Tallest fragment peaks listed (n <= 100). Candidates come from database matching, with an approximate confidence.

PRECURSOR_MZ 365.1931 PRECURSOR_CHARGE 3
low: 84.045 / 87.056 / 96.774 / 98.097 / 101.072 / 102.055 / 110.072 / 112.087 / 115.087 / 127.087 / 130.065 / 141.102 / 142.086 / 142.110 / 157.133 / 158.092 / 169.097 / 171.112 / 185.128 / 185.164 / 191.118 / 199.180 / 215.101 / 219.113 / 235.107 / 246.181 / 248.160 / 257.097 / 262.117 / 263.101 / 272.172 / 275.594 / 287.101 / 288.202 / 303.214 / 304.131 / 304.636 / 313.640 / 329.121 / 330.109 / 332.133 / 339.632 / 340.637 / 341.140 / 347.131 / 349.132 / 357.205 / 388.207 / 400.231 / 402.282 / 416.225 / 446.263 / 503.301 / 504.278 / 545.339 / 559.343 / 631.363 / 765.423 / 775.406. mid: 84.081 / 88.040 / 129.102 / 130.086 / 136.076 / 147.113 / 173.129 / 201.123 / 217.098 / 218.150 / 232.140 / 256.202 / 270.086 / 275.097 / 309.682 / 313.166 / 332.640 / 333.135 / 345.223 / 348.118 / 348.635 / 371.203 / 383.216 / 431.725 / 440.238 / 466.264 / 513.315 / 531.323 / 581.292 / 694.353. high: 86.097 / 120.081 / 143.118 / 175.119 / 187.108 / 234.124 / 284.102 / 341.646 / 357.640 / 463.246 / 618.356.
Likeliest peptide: DVNFSEVKR (prob. 99%)
PTMs: none
Theoretical neutral mass: 1092.5564 Da
Matched intensity: 30%
Bonds covered: 7 of 8
Neutral mass: 1092.557 Da
What each peak is:
175.119	y(1)
303.214	y(2)
402.282	y(3)
531.323	y(4)
618.356	y(5)
309.682	y(5)(2+)
765.423	y(6)
383.216	y(6)(2+)
440.238	y(7)(2+)
215.101	b(2)
158.092	y(1)-NH3
513.315	y(4)-H2O
431.725	y(7)-NH3(2+)
88.040	a(1)
187.108	a(2)
84.045	imm(E-H2O)
84.081	imm(K-NH3)
87.056	imm(N)
102.055	imm(E)
112.087	imm(R-NH3)
120.081	imm(F)

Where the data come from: Experimental condition: organism: Synechococcus; treatment: cyanophage infection. The proteins had been digested by trypsin. Mass spectrometer Q Exactive, fragmentation HCD.